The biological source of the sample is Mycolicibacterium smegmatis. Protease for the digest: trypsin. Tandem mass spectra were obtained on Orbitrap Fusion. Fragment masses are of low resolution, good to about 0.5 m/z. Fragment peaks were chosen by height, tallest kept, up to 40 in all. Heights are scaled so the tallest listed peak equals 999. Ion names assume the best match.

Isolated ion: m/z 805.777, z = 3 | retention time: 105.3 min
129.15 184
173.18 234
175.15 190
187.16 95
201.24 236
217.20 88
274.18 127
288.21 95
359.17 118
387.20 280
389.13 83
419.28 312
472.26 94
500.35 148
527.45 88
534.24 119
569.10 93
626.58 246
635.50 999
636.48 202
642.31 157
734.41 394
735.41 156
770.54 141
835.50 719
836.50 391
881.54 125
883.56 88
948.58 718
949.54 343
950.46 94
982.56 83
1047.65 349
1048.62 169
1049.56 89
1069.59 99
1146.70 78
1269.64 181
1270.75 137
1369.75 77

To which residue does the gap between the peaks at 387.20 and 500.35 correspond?
Gap 113.15: leucine or isoleucine (L/I), residue mass 113.08.

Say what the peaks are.
175.15 -> y1 +R, 288.21 -> y2 +L, 419.28 -> y3 +M, 534.24 -> y4 +D, 734.41 -> y6 +VT, 835.50 -> y7 +T, 948.58 -> y8 +L, 1047.65 -> y9 +V, 1146.70 -> y10 +V, 201.24 -> b2 +LS, 387.20 -> b4 +GE, 500.35 -> b5 +I, 881.54 -> b9, 982.56 -> b10 +T, 527.45 -> b11^2 +A, 1269.64 -> b13 +TD, 635.50 -> b13^2, 569.10 -> b12-H2O^2, 626.58 -> b13-H2O^2, 173.18 -> a2, 472.26 -> a5, 735.41 -> y6 13C, 836.50 -> y7 13C, 949.54 -> y8 13C, 1048.62 -> y9 13C, 1270.75 -> b13 13C

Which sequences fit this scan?
LSGEIKPGVTATDVVLTVTDMLR
Est. probability: 0.99
Not ruled out: none in contention

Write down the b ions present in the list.
b2, b4, b5, b9, b10, b11 and b13.

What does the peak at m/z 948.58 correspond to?
The peak at m/z 948.58 comes from y8, that is, the last 8 residues (LTVTDMLR), charge 1+.

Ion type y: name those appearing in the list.
y1, y2, y3, y4, y6, y7, y8, y9 and y10.